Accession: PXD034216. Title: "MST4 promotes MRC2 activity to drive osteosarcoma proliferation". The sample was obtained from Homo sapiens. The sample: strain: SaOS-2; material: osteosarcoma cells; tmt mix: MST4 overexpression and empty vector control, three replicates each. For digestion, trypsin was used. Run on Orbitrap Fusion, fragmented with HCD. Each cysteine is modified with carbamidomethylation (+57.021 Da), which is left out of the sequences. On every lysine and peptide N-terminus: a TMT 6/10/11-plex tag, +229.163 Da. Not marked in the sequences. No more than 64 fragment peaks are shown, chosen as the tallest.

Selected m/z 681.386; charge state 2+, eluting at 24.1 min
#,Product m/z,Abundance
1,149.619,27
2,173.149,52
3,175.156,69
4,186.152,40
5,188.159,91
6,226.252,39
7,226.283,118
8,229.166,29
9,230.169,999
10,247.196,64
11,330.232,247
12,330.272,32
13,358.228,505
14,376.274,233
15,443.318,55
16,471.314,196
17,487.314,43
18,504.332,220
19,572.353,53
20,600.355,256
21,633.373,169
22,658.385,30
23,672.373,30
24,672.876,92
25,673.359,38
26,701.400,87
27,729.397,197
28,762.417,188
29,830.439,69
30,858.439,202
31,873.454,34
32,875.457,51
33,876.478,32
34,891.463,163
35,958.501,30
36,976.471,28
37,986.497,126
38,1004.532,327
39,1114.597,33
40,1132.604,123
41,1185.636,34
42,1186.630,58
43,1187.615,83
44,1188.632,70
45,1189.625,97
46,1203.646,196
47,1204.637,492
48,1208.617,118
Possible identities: {"QLEEEQK": "firm, 99%"}
Mods: only the fixed ones
Molecular formula: C53[13C]8H102N12[15N]2O20
Calculated mass: 1360.7604 Da
Matched intensity: 68%
Bond coverage: 6 of 6
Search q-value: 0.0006
Neutral mass: 1360.757 Da
Order not shown by the fragments: none
Peak identities: 230.17 [cleaved tag] | 330.23 [a1] | 358.23 [b1] | 376.27 [y1] | 443.32 [a2] | 471.31 [b2] | 504.33 [y2] | 572.35 [a3] | 600.36 [b3] | 633.37 [y3] | 672.37 [precursor-H2O++] | 672.88 [precursor-NH3++] | 701.40 [a4] | 729.40 [b4] | 762.42 [y4] | 830.44 [a5] | 858.44 [b5] | 873.45 [y5-H2O] | 891.46 [y5] | 958.50 [a6] | 986.50 [b6] | 1004.53 [y6]